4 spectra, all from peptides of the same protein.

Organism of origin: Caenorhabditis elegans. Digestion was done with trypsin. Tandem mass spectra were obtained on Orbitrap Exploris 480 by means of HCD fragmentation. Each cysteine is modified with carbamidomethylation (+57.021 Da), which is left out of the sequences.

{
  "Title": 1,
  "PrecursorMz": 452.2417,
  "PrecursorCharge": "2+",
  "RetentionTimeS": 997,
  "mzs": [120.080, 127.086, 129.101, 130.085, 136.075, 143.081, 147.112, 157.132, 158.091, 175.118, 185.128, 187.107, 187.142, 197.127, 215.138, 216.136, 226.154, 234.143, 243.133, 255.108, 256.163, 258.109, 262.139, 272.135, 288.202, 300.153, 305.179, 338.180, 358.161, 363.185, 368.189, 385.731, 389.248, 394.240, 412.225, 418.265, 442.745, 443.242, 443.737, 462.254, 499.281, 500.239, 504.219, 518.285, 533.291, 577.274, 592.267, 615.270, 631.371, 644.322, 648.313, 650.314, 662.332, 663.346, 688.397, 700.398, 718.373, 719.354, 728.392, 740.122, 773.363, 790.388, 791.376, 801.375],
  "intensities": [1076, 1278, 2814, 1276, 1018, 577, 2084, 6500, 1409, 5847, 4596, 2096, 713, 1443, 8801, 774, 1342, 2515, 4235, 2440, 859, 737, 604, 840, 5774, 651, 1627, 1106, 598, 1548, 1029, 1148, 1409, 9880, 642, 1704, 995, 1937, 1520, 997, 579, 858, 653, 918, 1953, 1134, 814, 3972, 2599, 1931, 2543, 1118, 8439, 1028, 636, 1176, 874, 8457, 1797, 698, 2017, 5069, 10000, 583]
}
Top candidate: LAAADVTDK (99%)
Labelled peaks: 129.10 y1-H2O | 130.09 y1-NH3 | 147.11 y1 | 157.13 a2 | 185.13 b2 | 256.16 b3 | 262.14 y2 | 363.19 y3 | 443.24 p-H2O^2+ | 462.25 y4 | 577.27 y5 | 648.31 y6 | 719.35 y7 | 773.36 y8-NH3 | 790.39 y8

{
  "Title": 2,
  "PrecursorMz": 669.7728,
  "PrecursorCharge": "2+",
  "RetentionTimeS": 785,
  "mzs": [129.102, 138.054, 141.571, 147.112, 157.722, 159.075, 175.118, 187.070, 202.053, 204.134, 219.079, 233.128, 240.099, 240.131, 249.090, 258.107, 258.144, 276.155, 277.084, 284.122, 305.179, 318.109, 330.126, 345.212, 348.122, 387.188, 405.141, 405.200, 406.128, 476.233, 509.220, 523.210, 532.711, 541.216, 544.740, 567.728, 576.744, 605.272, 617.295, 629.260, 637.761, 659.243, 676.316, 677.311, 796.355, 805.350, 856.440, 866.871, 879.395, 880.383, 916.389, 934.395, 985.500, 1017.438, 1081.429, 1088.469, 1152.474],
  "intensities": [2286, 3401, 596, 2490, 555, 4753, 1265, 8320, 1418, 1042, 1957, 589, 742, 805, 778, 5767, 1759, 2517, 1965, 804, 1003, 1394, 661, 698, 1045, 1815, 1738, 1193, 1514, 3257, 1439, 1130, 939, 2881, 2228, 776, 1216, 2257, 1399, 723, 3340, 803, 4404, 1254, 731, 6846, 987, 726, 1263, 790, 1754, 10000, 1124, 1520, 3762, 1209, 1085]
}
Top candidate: DAAM[+15.9949]EEAEAEEK (99%)
Labelled peaks: 129.10 y1-H2O | 147.11 y1 | 159.08 a2 | 187.07 b2 | 219.08 int AM[+15.9949] | 240.10 b3-H2O | 249.09 int M[+15.9949]E-CO | 258.11 b3 | 258.14 y2-H2O | 276.16 y2 | 277.08 int M[+15.9949]E | 330.13 int EEA | 348.12 int AM[+15.9949]E | 387.19 y3-H2O | 405.14 b4 | 405.20 y3 | 406.13 int M[+15.9949]EE | 476.23 y4 | 509.22 y9-CH4SO^2+ | 532.71 y9-NH3^2+ | 541.22 y9^2+ | 544.74 y10-CH4SO^2+ | 567.73 y10-H2O^2+ | 576.74 y10^2+ | 605.27 y5 | 676.32 y6 | 805.35 y7 | 916.39 y8-H2O | 934.40 y8 | 1017.44 y9-CH4SO | 1081.43 y9 | 1088.47 y10-CH4SO | 1152.47 y10

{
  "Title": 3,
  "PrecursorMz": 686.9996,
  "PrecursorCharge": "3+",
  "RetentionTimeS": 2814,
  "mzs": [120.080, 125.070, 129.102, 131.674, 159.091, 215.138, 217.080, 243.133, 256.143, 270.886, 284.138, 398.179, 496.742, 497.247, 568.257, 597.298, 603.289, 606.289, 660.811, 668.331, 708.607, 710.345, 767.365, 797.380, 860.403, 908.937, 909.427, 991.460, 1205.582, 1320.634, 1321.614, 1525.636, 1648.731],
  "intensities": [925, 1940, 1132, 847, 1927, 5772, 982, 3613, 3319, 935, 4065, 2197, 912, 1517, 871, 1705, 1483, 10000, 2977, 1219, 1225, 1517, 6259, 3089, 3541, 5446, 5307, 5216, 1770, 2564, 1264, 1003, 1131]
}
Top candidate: LEPWNVDTIGHEAFSTSR (99%)
Labelled peaks: 120.08 imm F | 159.09 imm W | 215.14 a2 | 217.08 int DT | 243.13 b2 | 256.14 int PW-CO | 284.14 int PW | 398.18 int PWN | 497.25 int PWNV | 597.30 y5 | 603.29 y11^2+ | 606.29 y16^3+ | 660.81 y12^2+ | 668.33 y6 | 710.35 y13^2+ | 767.37 y14^2+ | 797.38 y7 | 860.40 y15^2+ | 908.94 y16^2+ | 991.46 y9 | 1205.58 y11 | 1320.63 y12

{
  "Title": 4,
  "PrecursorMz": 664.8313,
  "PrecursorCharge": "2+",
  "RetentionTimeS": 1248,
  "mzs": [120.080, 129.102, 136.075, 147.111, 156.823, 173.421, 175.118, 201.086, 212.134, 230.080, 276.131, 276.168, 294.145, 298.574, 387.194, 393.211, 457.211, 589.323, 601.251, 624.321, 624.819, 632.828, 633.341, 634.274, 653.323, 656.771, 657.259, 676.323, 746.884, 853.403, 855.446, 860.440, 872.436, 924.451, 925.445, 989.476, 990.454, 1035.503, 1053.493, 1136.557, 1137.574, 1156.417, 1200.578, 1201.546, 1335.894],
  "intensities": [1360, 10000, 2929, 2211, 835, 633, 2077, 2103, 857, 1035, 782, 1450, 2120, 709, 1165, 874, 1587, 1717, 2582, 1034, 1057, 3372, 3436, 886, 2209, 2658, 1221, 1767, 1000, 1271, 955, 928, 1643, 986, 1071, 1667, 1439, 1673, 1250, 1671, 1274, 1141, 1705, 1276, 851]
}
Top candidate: KFEAAEPVYM[+15.9949]K (99%)
Labelled peaks: 120.08 imm F | 129.10 y1-H2O | 136.08 imm Y | 147.11 y1 | 276.17 b2 | 294.15 y2 | 387.19 b7^2+ | 393.21 y3-CH4SO | 457.21 y3 | 632.83 p-CH4SO^2+ | 653.32 y5 | 676.32 b6 | 853.40 y7 | 860.44 y8-CH4SO | 872.44 b8 | 924.45 y8 | 1035.50 b9 | 1053.49 y9 | 1136.56 y10-CH4SO | 1200.58 y10

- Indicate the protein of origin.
  Probable Hsp90 co-chaperone cdc37 (cdc-37, O02108).

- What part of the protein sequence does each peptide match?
  LAAADVTDK (69-77), LEPWNVDTIGHEAFSTSR (107-124), KFEAAEPVYMK (241-251), DAAMEEAEAEEK (273-284).

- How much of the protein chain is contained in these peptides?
  The coverage comes to 50 of 370 residues, or 14%.